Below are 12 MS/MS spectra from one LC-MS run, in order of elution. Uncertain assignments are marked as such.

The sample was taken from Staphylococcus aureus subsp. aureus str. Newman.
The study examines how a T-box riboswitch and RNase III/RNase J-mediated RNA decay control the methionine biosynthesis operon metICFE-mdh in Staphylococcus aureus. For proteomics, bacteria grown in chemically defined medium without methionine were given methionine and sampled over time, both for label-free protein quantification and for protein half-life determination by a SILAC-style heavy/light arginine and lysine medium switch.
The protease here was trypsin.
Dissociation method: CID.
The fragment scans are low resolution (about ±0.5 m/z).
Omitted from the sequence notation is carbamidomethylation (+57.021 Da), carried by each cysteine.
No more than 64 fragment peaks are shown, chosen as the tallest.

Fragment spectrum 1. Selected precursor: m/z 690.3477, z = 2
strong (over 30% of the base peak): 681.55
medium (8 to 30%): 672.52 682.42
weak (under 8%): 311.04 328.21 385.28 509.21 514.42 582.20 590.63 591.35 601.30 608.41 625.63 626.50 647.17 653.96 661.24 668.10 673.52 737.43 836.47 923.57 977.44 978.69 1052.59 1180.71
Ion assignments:
- 385.28: y3+
- 601.30: y5+
- 737.43: y6+
- 836.47: y7+
- 923.57: y8+
- 328.21: b3+
- 681.55: parent-H2O++
Putative peptide: QAQESVK(+8)SEAER(+10) (prob. 99%)
Modified residues: a heavy SILAC label on K7 and a heavy SILAC label on R12; Monoisotopic mass: 1378.6807 Da; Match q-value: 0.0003

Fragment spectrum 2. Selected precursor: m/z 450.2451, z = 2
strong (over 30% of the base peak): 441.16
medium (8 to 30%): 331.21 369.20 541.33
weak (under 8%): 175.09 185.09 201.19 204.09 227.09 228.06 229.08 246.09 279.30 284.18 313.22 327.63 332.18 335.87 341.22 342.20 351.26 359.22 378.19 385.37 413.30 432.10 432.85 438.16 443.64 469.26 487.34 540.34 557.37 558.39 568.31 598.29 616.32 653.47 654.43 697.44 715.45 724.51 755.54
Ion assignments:
- 284.18: y2+
- 413.30: y3+
- 541.33: y4+
- 654.43: y5+
- 378.19: y6++
- 246.09: b3+
- 359.22: b4+
- 369.20: y6-H2O++
- 229.08: b3-NH3+
- 341.22: b4-H2O+
- 331.21: a4+
- 441.16: parent-H2O++
Putative peptide: SGTIQEVR(+10) (prob. 99%)
Modified residues: a heavy SILAC label on R8; Monoisotopic mass: 898.4748 Da; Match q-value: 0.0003

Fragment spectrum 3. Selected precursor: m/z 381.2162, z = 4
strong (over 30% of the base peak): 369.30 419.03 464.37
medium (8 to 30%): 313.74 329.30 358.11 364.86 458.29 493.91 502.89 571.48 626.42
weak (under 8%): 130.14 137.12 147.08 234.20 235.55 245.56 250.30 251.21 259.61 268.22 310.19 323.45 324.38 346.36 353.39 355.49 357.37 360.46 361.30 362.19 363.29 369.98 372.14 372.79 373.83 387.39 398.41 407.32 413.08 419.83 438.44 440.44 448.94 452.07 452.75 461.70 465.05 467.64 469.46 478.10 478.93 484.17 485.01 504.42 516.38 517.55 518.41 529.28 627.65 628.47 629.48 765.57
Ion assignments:
- 329.30: y3+
- 458.29: y4+
- 529.28: y5+
- 626.42: y6+
- 313.74: y6++
- 438.44: y8++
- 502.89: y9++
- 571.48: y10++
- 419.03: y11+++
- 464.37: y12+++
- 518.41: b4+
- 448.94: b7++
- 493.91: y9-H2O++
- 250.30: b2-H2O+
- 363.29: b3-H2O+
Putative peptide: MK(+8)LHELK(+8)PAEGSR(+10) (prob. 99%)
Modified residues: a heavy SILAC label on K2, a heavy SILAC label on K7 and a heavy SILAC label on R13; Monoisotopic mass: 1520.8343 Da; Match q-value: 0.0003

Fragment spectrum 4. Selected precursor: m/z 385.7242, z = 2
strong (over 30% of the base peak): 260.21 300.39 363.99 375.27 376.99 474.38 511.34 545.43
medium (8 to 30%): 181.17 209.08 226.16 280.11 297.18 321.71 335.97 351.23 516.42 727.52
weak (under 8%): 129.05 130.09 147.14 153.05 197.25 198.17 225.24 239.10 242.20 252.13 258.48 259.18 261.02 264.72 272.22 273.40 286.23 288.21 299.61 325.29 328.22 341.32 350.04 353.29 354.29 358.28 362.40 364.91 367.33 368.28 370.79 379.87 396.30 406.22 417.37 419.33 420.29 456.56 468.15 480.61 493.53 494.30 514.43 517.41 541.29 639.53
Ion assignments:
- 147.14: y1+
- 260.21: y2+
- 375.27: y3+
- 474.38: y4+
- 545.43: y5+
- 226.16: b2+
- 297.18: b3+
- 396.30: b4+
- 511.34: b5+
- 129.05: y1-H2O+
- 242.20: y2-H2O+
- 209.08: b2-NH3+
- 280.11: b3-NH3+
- 494.30: b5-NH3+
- 198.17: a2+
- 376.99: parent-H2O++
Putative peptide: (+26)-QAAVDLK (prob. 90%)
Modified residues: an acetaldehyde adduct on the N-terminus; Monoisotopic mass: 769.4334 Da; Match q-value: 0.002

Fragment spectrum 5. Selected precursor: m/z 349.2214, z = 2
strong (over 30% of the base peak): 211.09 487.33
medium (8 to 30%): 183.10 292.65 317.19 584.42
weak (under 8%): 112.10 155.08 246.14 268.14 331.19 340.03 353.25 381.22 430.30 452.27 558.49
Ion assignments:
- 246.14: y2+
- 317.19: y3+
- 430.30: y4+
- 487.33: y5+
- 211.09: b2+
- 268.14: b3+
- 381.22: b4+
- 452.27: b5+
- 112.10: a1+
- 183.10: a2+
- 353.25: a4+
Putative peptide: (+26)-IAGIAAR (prob. 65%) or anything else (prob. 35%)

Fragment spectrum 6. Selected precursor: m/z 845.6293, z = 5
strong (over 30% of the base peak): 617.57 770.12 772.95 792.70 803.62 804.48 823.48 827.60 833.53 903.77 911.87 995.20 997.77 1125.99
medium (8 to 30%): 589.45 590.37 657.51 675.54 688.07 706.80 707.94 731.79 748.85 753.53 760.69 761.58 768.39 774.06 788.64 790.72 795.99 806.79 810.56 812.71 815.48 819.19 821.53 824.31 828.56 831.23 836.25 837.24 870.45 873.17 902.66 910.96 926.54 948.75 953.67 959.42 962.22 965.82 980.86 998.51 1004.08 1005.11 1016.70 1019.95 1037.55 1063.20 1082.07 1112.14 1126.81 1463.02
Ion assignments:
- 1037.55: y10+
- 617.57: y12++
- 823.48: b7+
- 959.42: b25+++
- 997.77: b26+++
- 1082.07: b29+++ or y20-H2O++
- 824.31: b7+ M+1
Putative peptide: EVIDRLPVEDDHKKPLASSTWQACVDPVGGEGINYVTK as its M+1 isotope (prob. 65%) or anything else (prob. 35%)

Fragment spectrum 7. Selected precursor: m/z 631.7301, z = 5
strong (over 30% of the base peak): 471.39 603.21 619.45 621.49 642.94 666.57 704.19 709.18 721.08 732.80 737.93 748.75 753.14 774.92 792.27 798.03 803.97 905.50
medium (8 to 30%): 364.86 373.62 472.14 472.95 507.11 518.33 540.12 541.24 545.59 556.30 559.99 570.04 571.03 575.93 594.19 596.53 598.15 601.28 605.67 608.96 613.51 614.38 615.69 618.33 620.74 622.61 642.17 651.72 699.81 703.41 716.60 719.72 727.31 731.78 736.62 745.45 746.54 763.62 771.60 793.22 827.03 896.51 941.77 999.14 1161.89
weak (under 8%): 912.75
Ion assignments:
- 745.45: y6+
- 471.39: y8++
- 736.62: y13++
- 642.94: y17+++
- 666.57: y18+++
- 704.19: y19+++
- 737.93: y20+++
- 803.97: y22+++
- 518.33: b4+
- 746.54: b6+
- 373.62: b6++ or y6++
- 571.03: y10++ or b10-H2O++
- 614.38: y5-H2O+ or b5-H2O+
- 999.14: y18++ or b18-H2O++
Putative peptide: KQFNNNPTTIAGFHLDTDQAPVLDELKK (prob. 90%)
Modified residues: none; Monoisotopic mass: 3153.6095 Da

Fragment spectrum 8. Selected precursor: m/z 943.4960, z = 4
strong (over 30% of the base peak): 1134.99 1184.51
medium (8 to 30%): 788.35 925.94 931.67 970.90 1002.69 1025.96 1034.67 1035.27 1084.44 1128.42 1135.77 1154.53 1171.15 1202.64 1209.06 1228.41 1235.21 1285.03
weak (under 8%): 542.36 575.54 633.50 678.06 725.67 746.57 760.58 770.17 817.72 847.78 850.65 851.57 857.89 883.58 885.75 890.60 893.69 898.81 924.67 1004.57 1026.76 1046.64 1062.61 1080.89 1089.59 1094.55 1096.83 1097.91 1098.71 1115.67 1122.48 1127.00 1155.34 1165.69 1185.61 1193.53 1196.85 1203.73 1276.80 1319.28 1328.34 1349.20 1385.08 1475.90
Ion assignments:
- 760.58: y6+
- 1002.69: y8+
- 1202.64: y10+
- 1046.64: y18++
- 883.58: b8+
- 1154.53: b21++
- 1228.41: b22++
- 1285.03: b23++
- 1328.34: b24++
- 1171.15: b31+++
- 1184.51: y10-H2O+
- 1094.55: b10-H2O+
- 1209.06: y21++ or b32+++
- 1203.73: y10+ M+1
Putative peptide: LAQLKEEATQLEPVKQSDIDAFISLNQQENEIK as its M+1 isotope (prob. 90%)
Modified residues: none; Monoisotopic mass: 3768.9422 Da; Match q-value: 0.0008

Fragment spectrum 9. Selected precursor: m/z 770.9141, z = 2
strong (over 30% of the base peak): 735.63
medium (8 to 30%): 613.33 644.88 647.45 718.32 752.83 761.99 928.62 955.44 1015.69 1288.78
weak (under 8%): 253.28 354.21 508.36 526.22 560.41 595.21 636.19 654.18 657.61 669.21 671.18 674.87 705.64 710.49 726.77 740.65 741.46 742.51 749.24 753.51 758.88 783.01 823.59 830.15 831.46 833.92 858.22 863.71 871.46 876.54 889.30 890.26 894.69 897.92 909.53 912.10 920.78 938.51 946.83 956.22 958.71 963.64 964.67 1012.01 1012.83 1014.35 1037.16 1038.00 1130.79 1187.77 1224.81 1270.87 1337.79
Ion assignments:
- 560.41: y5+
- 647.45: y6+
- 718.32: y7+
- 831.46: y8+
- 928.62: y9+
- 1015.69: y10+
- 1130.79: y11+
- 1187.77: y12+
- 1288.78: y13+
- 644.88: y13++
- 253.28: b2+
- 354.21: b3+
- 613.33: b6+
- 710.49: b7+
- 823.59: b8+
- 894.69: b9+
- 1224.81: b12+
- 1337.79: b13+
- 1270.87: y13-H2O+
- 876.54: b9-H2O+
- 963.64: b10-H2O+
- 761.99: parent-H2O++
Putative peptide: (+26)-LLTGDSPLASNELGK (prob. 85%) or anything else (prob. 15%)
Modified residues: an acetaldehyde adduct on the N-terminus; Monoisotopic mass: 1539.8144 Da; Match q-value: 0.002

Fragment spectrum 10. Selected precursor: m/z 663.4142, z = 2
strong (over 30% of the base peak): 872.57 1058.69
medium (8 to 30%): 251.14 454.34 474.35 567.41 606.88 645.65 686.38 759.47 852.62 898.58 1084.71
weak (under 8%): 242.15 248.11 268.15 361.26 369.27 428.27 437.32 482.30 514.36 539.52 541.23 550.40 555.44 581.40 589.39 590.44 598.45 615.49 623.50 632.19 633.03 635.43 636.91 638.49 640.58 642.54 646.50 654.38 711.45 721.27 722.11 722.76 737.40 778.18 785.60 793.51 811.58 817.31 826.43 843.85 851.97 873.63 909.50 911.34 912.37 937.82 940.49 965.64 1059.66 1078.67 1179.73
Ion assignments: -
Putative peptide: no peptide assigned

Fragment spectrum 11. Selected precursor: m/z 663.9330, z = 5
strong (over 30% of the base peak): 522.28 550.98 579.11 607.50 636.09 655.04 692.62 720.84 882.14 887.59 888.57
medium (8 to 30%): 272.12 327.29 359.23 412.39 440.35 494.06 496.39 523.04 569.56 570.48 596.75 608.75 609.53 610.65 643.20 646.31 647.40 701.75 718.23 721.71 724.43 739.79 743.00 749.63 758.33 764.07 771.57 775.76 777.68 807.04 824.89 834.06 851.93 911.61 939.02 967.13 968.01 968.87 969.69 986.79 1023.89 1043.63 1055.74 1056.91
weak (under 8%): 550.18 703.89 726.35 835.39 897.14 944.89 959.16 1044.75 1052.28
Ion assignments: -
Putative peptide: unknown

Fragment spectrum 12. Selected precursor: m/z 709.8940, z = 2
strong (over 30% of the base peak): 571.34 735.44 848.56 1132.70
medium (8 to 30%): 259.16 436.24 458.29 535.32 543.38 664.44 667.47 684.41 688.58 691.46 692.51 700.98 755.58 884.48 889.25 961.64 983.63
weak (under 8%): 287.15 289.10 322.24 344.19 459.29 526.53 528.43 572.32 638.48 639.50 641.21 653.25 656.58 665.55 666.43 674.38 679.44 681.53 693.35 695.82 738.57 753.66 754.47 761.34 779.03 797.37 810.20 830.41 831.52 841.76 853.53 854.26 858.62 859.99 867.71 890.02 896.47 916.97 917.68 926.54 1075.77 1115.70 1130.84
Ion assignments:
- 289.10: y2+
- 436.24: y3+
- 535.32: y4+
- 664.44: y5+
- 735.44: y6+
- 848.56: y7+
- 961.64: y8+
- 1075.77: y9+
- 1132.70: y10+
- 287.15: b2+
- 344.19: b3+
- 458.29: b4+
- 571.34: b5+
- 684.41: b6+
- 755.58: b7+
- 884.48: b8+
- 983.63: b9+
- 830.41: y7-H2O+
- 831.52: y7-NH3+
- 1115.70: y10-NH3+
- 666.43: b6-H2O+
- 667.47: b6-NH3+
- 738.57: b7-NH3+
- 259.16: a2+
- 543.38: a5+
- 700.98: parent-H2O++
- 459.29: b4+ M+1
- 572.32: b5+ M+1
- 665.55: y5+ M+1
Putative peptide: (+26)-FLGNIIAEVFNR (prob. 85%) or anything else (prob. 15%)
Modified residues: an acetaldehyde adduct on the N-terminus; Monoisotopic mass: 1417.7718 Da; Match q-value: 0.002